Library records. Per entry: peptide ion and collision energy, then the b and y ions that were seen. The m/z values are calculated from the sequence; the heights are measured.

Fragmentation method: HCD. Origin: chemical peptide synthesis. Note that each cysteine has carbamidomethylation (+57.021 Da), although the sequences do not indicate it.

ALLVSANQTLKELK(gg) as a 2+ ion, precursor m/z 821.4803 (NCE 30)
> 185.128=58 [b2+]
> 261.156=59 [y1+]
> 298.213=100 [b3+]
> 374.240=20 [y2+]
> 397.281=14 [b4+]
> 484.313=6 [b5+]
> 503.282=5 [y3+]
> 623.344=7 [y10++]
> 631.377=29 [y4+]
> 672.878=12 [y11++]
> 729.420=7 [y12++]
> 744.461=18 [y5+]
> 845.509=23 [y6+]
> 898.499=8 [b9+]
> 973.568=12 [y7+]
> 1087.611=27 [y8+]
> 1158.648=19 [y9+]
> 1245.680=71 [y10+]
> 1268.721=13 [b12+]
> 1344.748=24 [y11+]
> 1381.805=13 [b13+]

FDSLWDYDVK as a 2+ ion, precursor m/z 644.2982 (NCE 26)
> 147.113=7 [y1+]
> 246.181=15 [y2+]
> 263.103=48 [b2+]
> 350.135=32 [b3+]
> 361.208=5 [y3+]
> 413.193=3 [y6++]
> 463.219=6 [b4+]
> 469.735=2 [y7++]
> 513.251=2 [y8++]
> 524.271=10 [y4+]
> 639.298=29 [y5+]
> 649.298=4 [b5+]
> 764.325=2 [b6+]
> 825.378=100 [y6+]
> 938.462=19 [y7+]
> 1025.494=66 [y8+]
> 1042.415=2 [b8+]
> 1140.521=21 [y9+]

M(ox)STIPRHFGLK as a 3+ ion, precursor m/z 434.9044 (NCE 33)
> 147.113=34 [y1+]
> 235.075=4 [b2+]
> 260.197=5 [y2+]
> 317.218=9 [y3+]
> 351.684=1 [b6++]
> 379.227=2 [y6++]
> 427.753=100 [y7++]
> 464.287=9 [y4+]
> 484.295=18 [y8++]
> 534.819=11 [y9++]
> 578.335=9 [y10++]
> 601.346=4 [y5+]
> 702.360=7 [b6+]
> 757.447=2 [y6+]
> 854.500=23 [y7+]

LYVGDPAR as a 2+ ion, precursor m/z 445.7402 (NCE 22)
> 277.155=57 [b2+]
> 307.666=5 [y6++]
> 343.209=20 [y3+]
> 376.223=6 [b3+]
> 389.198=4 [y7++]
> 458.236=3 [y4+]
> 515.257=43 [y5+]
> 548.271=1 [b5+]
> 614.326=100 [y6+]
> 777.389=11 [y7+]

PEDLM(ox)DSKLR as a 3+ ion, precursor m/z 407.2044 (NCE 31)
> 175.119=43 [y1+]
> 208.653=8 [y3++]
> 227.103=20 [b2+]
> 252.169=84 [y4++]
> 288.203=88 [y2+]
> 309.682=6 [y5++]
> 342.130=57 [b3+]
> 383.200=27 [y6++]
> 416.298=47 [y3+]
> 439.742=32 [y7++]
> 455.214=39 [b4+]
> 497.255=26 [y8++]
> 503.330=72 [y4+]
> 561.777=20 [y9++]
> 618.357=100 [y5+]
> 717.276=7 [b6+]
> 765.392=31 [y6+]
> 878.476=5 [y7+]
> 993.503=2 [y8+]

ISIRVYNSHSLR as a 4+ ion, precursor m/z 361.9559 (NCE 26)
> 175.119=2 [y1+]
> 201.123=1 [b2+]
> 256.651=5 [y4++]
> 288.203=2 [y2+]
> 300.167=3 [y5++]
> 375.235=14 [y3+]
> 415.567=10 [y10+++]
> 444.577=100 [y11+++]
> 512.294=5 [y4+]
> 566.305=2 [y9++]
> 599.326=2 [y5+]